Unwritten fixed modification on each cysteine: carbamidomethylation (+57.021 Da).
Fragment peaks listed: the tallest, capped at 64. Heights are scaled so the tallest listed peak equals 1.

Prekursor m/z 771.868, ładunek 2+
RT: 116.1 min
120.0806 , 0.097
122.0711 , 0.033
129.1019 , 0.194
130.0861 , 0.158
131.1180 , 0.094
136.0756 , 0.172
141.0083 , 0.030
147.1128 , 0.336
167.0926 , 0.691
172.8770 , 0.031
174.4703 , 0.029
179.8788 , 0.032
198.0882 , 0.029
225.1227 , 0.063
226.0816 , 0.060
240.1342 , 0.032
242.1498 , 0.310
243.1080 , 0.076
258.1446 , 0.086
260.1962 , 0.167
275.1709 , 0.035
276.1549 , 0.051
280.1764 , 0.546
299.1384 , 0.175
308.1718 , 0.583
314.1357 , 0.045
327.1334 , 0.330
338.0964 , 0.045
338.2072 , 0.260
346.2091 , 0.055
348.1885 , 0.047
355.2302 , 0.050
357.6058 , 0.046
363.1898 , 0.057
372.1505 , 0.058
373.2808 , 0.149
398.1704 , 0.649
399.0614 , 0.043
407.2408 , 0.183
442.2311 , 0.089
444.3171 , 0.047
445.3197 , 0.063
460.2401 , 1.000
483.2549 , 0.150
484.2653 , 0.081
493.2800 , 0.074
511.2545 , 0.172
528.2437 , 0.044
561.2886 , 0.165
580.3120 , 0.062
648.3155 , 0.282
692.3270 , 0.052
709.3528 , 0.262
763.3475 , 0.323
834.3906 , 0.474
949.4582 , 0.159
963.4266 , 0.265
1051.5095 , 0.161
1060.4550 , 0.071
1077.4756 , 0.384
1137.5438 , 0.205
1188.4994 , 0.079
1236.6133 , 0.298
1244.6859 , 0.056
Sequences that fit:
1. (pyro)-QILQNEADSTPSEK 0.99
Mods: cyclisation to pyroglutamate on the N-terminus
Elemental formula: C64H103N17O27
Calculated mass: 1541.7209 Da
Explained intensity: 47%
Bond coverage: 12 of 13
Protein match: Uncharacterized protein HP_0135 (HP_0135, P64655)
Position in protein: 23-36
Neutral mass: 1541.721 Da
Residues whose order the peaks leave open: Q1-I2
Annotation: 129.1019: y1-18 | 130.0861: y1-17 | 147.1128: y1 | 225.1227: b2 | 242.1498: internal LQ | 243.1080: internal QN | 258.1446: y2-18 | 276.1549: y2 | 314.1357: internal PSE | 338.2072: b3 | 363.1898: y3 | 372.1505: internal QNE | 442.2311: y4-18 | 460.2401: y4 | 561.2886: y5 | 580.3120: b5 | 648.3155: y6 | 692.3270: b6-17 | 709.3528: b6 | 763.3475: y7 | 834.3906: y8 | 963.4266: y9 | 1060.4550: y10-17 | 1077.4756: y10 | 1188.4994: y11-17

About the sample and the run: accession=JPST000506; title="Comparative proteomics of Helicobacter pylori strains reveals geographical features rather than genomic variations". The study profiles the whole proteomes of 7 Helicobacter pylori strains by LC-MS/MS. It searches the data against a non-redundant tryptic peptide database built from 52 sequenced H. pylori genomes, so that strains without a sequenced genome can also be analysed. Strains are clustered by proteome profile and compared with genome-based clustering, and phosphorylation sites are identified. Sample conditions: organism: Helicobacter pylori. The proteins underwent trypsin digestion.